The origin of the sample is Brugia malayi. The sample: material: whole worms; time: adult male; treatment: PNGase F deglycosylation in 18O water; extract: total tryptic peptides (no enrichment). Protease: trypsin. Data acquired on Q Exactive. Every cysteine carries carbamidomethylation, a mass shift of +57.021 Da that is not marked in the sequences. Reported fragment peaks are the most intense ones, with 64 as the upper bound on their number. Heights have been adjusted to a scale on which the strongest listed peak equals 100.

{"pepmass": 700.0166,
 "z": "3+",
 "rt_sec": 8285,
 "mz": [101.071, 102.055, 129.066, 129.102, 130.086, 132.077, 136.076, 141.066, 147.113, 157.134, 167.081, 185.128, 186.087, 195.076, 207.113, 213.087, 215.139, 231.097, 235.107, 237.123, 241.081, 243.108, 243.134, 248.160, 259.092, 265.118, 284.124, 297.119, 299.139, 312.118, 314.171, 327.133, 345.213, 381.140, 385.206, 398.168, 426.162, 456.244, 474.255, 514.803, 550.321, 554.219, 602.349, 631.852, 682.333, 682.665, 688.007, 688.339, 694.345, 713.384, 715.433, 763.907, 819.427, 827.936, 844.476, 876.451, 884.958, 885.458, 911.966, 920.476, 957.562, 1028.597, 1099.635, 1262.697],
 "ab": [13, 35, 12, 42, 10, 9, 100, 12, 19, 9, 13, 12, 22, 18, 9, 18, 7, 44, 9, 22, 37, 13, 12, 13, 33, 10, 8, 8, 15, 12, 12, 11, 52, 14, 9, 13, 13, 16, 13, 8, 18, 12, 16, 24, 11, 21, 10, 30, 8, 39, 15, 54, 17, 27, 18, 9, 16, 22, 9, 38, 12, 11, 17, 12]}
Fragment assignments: 147.113 y1, 248.160 y2, 345.213 y3, 474.255 y4, 602.349 y5, 715.433 y6, 844.476 y7, 957.562 y8, 1028.597 y9, 514.803 y9++, 1099.635 y10, 550.321 y10++, 1262.697 y11, 631.852 y11++, 713.384 y12++, 763.907 y13++, 827.936 y14++, 884.958 y15++, 920.476 y16++, 259.092 b2, 129.102 y1-H2O, 130.086 y1-NH3, 456.244 y4-H2O, 819.427 y14-NH3++, 876.451 y15-NH3++, 911.966 y16-NH3++, 241.081 b2-H2O, 312.118 b3-H2O, 426.162 b4-H2O, 554.219 b5-H2O, 102.055 a1, 231.097 a2, 694.345 parent-NH3+++, 157.134 internal AL-CO, 185.128 internal AL, 186.087 internal AN, 207.113 internal YA-CO, 215.139 internal LE-CO, 235.107 internal YA, 237.123 internal TY-CO, 243.108 internal NQ, 243.134 internal LE, 265.118 internal TY, 299.139 internal YY-CO, 314.171 internal ALE, 327.133 internal YY, 385.206 internal AALE, 398.168 internal YYA, 101.071 immonium Q, 136.076 immonium Y, 885.458 y15++ isotope
Sequence: EEANQTYYAALEIKEPTK
Estimated confidence: almost certain, 99%
Modified residues: none; Monoisotopic mass: 2097.0266 Da; Intensity explained: 85%; Bonds covered: 16 of 17; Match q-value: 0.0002; Source protein: BMA-DIM-1 (bma-dim-1, A0A0K0J5A2); Measured neutral mass: 2097.028 Da; Residues whose order the peaks leave open: none